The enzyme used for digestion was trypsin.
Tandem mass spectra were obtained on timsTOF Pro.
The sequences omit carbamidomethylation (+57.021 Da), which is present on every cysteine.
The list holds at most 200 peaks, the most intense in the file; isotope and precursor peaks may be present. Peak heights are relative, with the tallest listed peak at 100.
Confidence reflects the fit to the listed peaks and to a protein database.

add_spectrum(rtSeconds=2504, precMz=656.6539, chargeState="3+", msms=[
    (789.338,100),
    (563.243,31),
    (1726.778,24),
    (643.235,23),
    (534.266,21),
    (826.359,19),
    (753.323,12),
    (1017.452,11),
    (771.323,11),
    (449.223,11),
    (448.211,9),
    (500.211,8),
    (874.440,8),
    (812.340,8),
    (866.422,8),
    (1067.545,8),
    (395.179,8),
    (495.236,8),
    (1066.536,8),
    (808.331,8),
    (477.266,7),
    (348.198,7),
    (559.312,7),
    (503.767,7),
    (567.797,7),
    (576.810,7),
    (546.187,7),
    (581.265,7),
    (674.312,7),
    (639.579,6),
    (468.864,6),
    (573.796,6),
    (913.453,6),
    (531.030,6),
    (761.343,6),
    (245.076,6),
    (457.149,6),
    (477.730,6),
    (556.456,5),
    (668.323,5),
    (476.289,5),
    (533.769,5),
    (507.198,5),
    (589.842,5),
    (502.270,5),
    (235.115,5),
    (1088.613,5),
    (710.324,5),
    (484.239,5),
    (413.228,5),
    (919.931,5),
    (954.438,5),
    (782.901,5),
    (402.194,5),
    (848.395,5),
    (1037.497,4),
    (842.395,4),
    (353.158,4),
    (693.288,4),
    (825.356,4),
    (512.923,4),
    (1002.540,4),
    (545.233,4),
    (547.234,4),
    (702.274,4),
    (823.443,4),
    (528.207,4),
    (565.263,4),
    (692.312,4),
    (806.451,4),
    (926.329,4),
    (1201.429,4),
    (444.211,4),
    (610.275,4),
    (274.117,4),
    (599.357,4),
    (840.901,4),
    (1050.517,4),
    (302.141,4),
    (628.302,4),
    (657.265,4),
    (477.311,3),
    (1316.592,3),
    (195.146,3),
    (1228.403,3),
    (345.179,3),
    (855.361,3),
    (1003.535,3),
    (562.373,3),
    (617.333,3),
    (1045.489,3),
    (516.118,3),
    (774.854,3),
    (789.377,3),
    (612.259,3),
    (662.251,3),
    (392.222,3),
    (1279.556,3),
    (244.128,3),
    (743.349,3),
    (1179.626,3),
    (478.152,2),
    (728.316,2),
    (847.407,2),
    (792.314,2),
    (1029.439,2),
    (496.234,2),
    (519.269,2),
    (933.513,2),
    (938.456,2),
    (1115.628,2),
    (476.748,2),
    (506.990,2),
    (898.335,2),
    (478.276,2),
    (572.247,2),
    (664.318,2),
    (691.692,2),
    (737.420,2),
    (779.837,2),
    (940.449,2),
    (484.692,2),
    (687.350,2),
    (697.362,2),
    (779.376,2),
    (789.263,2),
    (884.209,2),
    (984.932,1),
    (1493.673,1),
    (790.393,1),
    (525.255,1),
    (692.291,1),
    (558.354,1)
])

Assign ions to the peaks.
y3 +WDK 448.211
y4 +D 563.243
y5 +E 692.291
y6 +P 789.338
y6(2+) 395.179
y8 +DI 1017.452
y14 1726.778
b4 476.289
b7 +LM(ox)S 823.443
b9 +QD 1066.536
b9(2+) 533.769
b10 +I 1179.626
y2-H2O 244.128
y4-H2O 545.233
y6-H2O 771.323
y14-NH3(2+) 855.361
b8-H2O 933.513
b9-CH4SO 1002.540
b9-NH3(2+) 525.255
int(SQDI) 444.211
int(PHLM(ox)) 495.236
int(PEDW) 528.207
int(PEDWD) 643.235
int(PHLM(ox)SQ) 710.324
b9-CH4SO 13C 1003.535
b9 13C 1067.545

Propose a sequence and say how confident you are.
{"LKPHLM(ox)SQDIPEDWDK": 0.99}

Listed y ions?
y3, y4, y5, y6, y8 and y14.